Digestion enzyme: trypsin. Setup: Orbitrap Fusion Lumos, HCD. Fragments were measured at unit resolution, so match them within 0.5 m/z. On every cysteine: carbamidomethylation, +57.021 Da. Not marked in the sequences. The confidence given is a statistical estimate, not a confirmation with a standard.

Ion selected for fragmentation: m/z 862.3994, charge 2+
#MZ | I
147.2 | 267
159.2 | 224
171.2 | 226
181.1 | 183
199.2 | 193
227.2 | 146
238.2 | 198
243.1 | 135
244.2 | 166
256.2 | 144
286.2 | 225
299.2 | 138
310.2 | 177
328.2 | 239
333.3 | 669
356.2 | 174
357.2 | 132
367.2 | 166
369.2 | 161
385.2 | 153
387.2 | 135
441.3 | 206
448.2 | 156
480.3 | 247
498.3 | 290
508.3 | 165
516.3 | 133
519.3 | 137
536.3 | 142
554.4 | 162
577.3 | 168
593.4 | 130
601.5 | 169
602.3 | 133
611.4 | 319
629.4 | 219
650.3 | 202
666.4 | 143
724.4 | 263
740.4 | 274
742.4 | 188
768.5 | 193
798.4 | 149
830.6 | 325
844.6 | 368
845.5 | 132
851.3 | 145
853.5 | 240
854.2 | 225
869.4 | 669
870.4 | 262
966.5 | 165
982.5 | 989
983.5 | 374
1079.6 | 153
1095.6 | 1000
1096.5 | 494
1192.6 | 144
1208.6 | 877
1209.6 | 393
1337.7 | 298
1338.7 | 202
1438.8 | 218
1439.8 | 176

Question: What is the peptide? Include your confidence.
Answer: MGPTELLIEM[Dioxidation]EDWK
Confidence: high, 90%
Could also be: none

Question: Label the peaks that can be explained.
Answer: 147.2 y1 | 159.2 imm. W | 171.2 b2-H2O | 286.2 b3 | 333.3 y2 | 369.2 b4-H2O | 387.2 b4 | 448.2 y3 | 498.3 b5-H2O | 516.3 b5 | 577.3 y4 | 611.4 b6-H2O | 629.4 b6 | 724.4 b7-H2O | 740.4 y5 | 742.4 b7 | 768.5 y12++ | 851.3 y6-H2O | 853.5 prec-H2O++ | 869.4 y6 | 870.4 y6 isotope | 966.5 b9-H2O | 982.5 y7 | 983.5 y7 isotope | 1095.6 y8 | 1096.5 y8 isotope | 1208.6 y9 | 1209.6 y9 isotope | 1337.7 y10 | 1338.7 y10 isotope | 1438.8 y11 | 1439.8 y11 isotope

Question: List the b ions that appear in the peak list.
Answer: b3, b4, b5, b6 and b7.

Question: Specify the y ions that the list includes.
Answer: y1, y2, y3, y4, y5, y6, y7, y8, y9, y10, y11 and y12.

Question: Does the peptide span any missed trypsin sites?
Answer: No missed sites.